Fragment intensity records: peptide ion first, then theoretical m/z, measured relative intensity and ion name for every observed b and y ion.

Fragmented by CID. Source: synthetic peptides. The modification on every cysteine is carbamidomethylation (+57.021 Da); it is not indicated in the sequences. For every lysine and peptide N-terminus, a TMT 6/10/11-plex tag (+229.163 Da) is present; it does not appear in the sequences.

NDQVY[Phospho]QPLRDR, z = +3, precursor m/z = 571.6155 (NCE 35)
769.864  100 b10^2 / 328.696  40 y5^2 / 459.240  40 b2 / 686.367  28 b4 / 712.350  24 b9^2 / 587.299  19 b3
392.725  15 y6^2 / 1057.455  15 b6 / 929.397  14 b5 / 175.119  13 y1 / 223.627  9 y3^2 / 514.240  9 y7^2
290.146  7 y2 / 559.331  6 y4 / 656.384  5 y5 / 685.317  5 y10^2 / 1027.472  5 y7 / 344.213  4 b1
627.803  4 y9^2 / 1267.592  4 b8 / 280.169  1 y4^2 / 563.774  1 y8^2 / 784.442  1 y6

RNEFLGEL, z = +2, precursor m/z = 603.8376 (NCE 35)
538.290  100 b7^2 / 473.769  25 b6^2 / 431.250  17 y4 / 445.258  17 b5^2 / 388.716  16 b4^2 / 629.357  10 b3
889.509  9 b5 / 776.425  8 b4 / 946.531  7 b6 / 500.314  5 b2 / 386.271  4 b1 / 1075.573  4 b7
578.318  3 y5 / 318.166  2 y3 / 261.145  1 y2

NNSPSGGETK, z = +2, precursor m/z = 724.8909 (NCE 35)
904.494  100 y7 / 545.288  79 b3 / 477.323  55 y2 / 972.458  53 b8 / 991.526  38 y8 / 458.256  34 b2
344.213  30 b1 / 1105.569  26 y9 / 606.366  23 y3 / 807.441  15 y6 / 376.276  13 y1 / 1073.506  12 b9
663.387  10 y4 / 843.416  10 b7 / 553.288  8 y9^2 / 786.394  4 b6 / 452.750  3 y7^2 / 720.409  2 y5

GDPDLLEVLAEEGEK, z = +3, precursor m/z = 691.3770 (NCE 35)
562.340  100 y3 / 673.374  91 y10^2 / 376.276  64 y1 / 505.318  43 y2 / 1068.578  29 b8 / 820.425  28 y5
1181.661  21 b9 / 969.509  19 b7 / 840.466  16 b6 / 891.462  15 y6 / 1252.699  15 b10 / 727.382  9 b5
502.777  4 y7^2 / 729.916  4 y11^2 / 893.470  4 y14^2 / 402.219  3 b2 / 446.235  3 y6^2 / 614.298  3 b4
835.956  3 y13^2 / 1004.546  3 y7 / 499.271  1 b3 / 552.311  1 y8^2 / 616.832  1 y9^2 / 1381.741  1 b11

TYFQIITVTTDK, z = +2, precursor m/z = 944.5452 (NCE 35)
893.514  100 y6 / 882.492  99 b5 / 769.408  95 b4 / 1006.598  89 y7 / 995.576  87 b6 / 693.398  86 y4
376.276  84 y1 / 1119.682  49 y8 / 1512.815  44 b11 / 1096.624  37 b7 / 792.466  33 y5 / 1247.741  31 y9
641.350  29 b3 / 494.281  28 b2 / 1394.809  25 y10 / 592.350  21 y3 / 1557.873  17 y11 / 1195.692  15 b8
491.303  13 y2 / 331.218  11 b1 / 1296.740  11 b9 / 779.440  2 y11^2 / 1397.788  2 b10 / 697.908  1 y10^2

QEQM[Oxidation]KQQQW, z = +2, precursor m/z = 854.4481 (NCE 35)
752.403  100 b8^2 / 688.374  23 b7^2 / 487.271  18 b2 / 615.330  12 b3 / 624.345  12 b6^2 / 762.365  12 b4
1221.625  12 y7 / 358.229  11 b1 / 946.531  9 y5 / 1350.667  8 y8 / 1093.566  5 y6 / 1247.682  5 b6
1119.623  4 b5 / 560.315  3 b5^2 / 1375.740  3 b7 / 589.273  1 y4

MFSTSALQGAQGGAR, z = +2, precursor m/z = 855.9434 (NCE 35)
1350.676  100 y14 / 1203.608  92 y13 / 1351.688  69 b11 / 1095.571  67 b8 / 1015.528  63 y11 / 967.512  55 b7
361.211  51 b1 / 616.316  51 y7 / 783.391  51 b5 / 1116.576  45 y12 / 928.496  43 y10 / 508.279  39 b2
595.311  35 b3 / 744.375  33 y8 / 696.359  29 b4 / 1223.629  25 b10 / 1152.592  22 b9 / 1536.768  18 b14
360.199  16 y4 / 488.258  12 y5 / 559.295  10 y6 / 1408.709  4 b12 / 1465.731  4 b13 / 303.178  2 y3
464.752  2 y10^2 / 675.842  2 y14^2

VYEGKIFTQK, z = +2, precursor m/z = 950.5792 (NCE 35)
786.464  100 y9^2 / 640.411  90 y7^2 / 1279.814  78 y7 / 752.450  69 y4 / 865.534  59 y5 / 1035.624  55 b5
1571.920  53 y9 / 605.382  46 y3 / 621.345  45 b3 / 1148.708  43 b6 / 1295.776  36 b7 / 1524.883  32 b9
1408.856  31 y8 / 376.276  29 y1 / 504.334  26 y2 / 329.239  21 b1 / 492.302  17 b2 / 762.945  17 b9^2
648.392  14 b7^2 / 1396.824  14 b8 / 1222.792  12 y6 / 698.916  11 b8^2 / 704.932  9 y8^2 / 678.366  6 b4
611.900  5 y6^2 / 574.858  4 b6^2 / 518.316  3 b5^2

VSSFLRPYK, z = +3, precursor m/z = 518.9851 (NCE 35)
636.392  100 y3 / 460.282  99 b6^2 / 650.371  35 b4 / 613.858  23 y8^2 / 376.276  20 y1 / 318.700  17 y3^2
763.455  15 b5 / 503.303  12 b3 / 539.339  12 y2 / 508.808  10 b7^2 / 590.340  8 b8^2 / 329.239  7 b1
570.342  5 y7^2 / 453.292  4 y5^2 / 416.271  2 b2 / 396.750  1 y4^2 / 919.556  1 b6

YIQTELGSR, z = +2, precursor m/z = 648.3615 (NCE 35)
864.466  100 b5 / 432.257  89 y4 / 903.489  50 y8 / 393.234  43 b1 / 977.551  32 b6 / 506.318  29 b2
790.405  25 y7 / 1121.604  18 b8 / 735.424  14 b4 / 1034.572  14 b7 / 662.347  11 y6 / 319.172  7 y3
561.299  7 y5

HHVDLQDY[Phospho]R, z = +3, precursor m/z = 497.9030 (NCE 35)
418.149  100 y2 / 537.780  95 b7^2 / 359.695  86 b4^2 / 889.345  39 y6 / 367.229  38 b1 / 480.267  32 b6^2
504.288  32 b2 / 252.648  31 b2^2 / 416.237  31 b5^2 / 302.182  25 b3^2 / 774.318  23 y5 / 533.176  17 y3
175.119  10 y1 / 603.356  10 b3 / 563.240  9 y8^2 / 659.295  8 b8^2 / 661.234  6 y4 / 387.663  5 y5^2
718.383  5 b4 / 988.414  5 y7 / 445.176  4 y6^2 / 331.121  3 y4^2 / 831.467  3 b5 / 209.578  1 y2^2

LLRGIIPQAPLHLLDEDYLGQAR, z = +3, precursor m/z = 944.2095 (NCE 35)
769.990  100 b12^2 / 1179.564  67 y10 / 701.461  51 b11^2 / 895.629  49 b6 / 707.383  46 y6 / 1292.648  46 y11
826.532  45 b13^2 / 1288.830  39 b10 / 1066.480  38 y9 / 883.074  36 b14^2 / 1191.777  33 b9 / 644.919  29 b10^2
590.286  28 y10^2 / 951.453  28 y8 / 968.500  26 y17^2 / 820.426  21 y14^2 / 1401.914  21 b11 / 1062.623  20 b17^2
822.410  19 y7 / 715.357  17 y12^2 / 855.944  17 y15^2 / 919.973  17 y16^2 / 596.392  15 b9^2 / 1120.740  15 b8
560.874  14 b8^2 / 1144.154  13 b18^2 / 1244.687  12 y22^2 / 544.320  11 y5 / 782.545  11 b5 / 1005.109  11 b16^2
1429.707  11 y12 / 343.254  10 b1 / 1200.696  10 b19^2 / 1229.207  10 b20^2 / 1328.755  10 b22^2 / 992.682  9 b7
1025.042  9 y18^2 / 1639.844  9 y14 / 431.236  6 y4 / 456.338  5 b2 / 476.230  5 y8^2 / 612.439  5 b3
669.461  5 b4 / 1081.584  5 y19^2 / 1542.791  5 y13 / 354.195  4 y6^2 / 496.845  4 b7^2 / 1110.095  4 y20^2
1188.145  4 y21^2 / 448.318  3 b6^2 / 374.215  2 y3 / 411.709  2 y7^2 / 533.744  2 y9^2 / 1538.973  1 b12